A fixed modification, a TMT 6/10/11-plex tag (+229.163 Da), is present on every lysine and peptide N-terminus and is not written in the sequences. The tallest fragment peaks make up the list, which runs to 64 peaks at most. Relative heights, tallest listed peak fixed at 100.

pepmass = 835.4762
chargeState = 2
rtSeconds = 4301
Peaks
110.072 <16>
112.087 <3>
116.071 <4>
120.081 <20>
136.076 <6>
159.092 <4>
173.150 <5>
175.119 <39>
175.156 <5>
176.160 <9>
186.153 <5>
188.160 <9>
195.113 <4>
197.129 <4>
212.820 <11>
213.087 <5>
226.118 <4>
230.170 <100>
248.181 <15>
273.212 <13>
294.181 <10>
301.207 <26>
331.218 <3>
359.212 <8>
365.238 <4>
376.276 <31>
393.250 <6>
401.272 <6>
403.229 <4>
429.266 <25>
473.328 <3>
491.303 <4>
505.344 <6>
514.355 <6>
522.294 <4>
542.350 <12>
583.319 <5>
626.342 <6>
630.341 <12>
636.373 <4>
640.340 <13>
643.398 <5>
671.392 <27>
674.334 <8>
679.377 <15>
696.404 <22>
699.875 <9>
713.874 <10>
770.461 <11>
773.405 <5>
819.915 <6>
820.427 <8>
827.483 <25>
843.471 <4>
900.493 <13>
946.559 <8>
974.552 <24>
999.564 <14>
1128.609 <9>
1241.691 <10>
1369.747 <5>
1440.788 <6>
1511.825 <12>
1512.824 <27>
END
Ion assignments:
- 175.119: y1
- 403.229: y3
- 696.404: y6
- 843.471: y7
- 900.493: y8
- 999.564: y9
- 1128.609: y10
- 1241.691: y11
- 1369.747: y12
- 301.207: b1
- 429.266: b2
- 542.350: b3
- 671.392: b4
- 770.461: b5
- 827.483: b6
- 974.552: b7
- 679.377: y6-NH3
- 273.212: a1
- 401.272: a2
- 514.355: a3
- 643.398: a4
- 946.559: a7
- 195.113: int. PP
- 197.129: int. PV
- 294.181: int. PPV
- 393.250: int. PPVV
- 522.294: int. PPVVE
- 112.087: R-NH3 immonium
- 120.081: F immonium
- 230.170: cleaved tag
Leading candidate: AQLEVGFPPVVER (confidence 0.99)
Mods: only the fixed ones | Precursor mass error: -1.4 ppm | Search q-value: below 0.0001 | From protein: Coenzyme Q10A (COQ10A, F6UE43)

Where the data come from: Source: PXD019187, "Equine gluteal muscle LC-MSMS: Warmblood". Sampled organism(s): Equus caballus. Experimental condition: strain: Warmblood; material: gluteus medius muscle; mixed groups: myofibrillar myopathy and control horses in one TMT10 set; extract: RIPA buffer protein extract, tryptic peptides. Enzyme used for proteolysis: trypsin. Acquisition instrument: Q Exactive HF.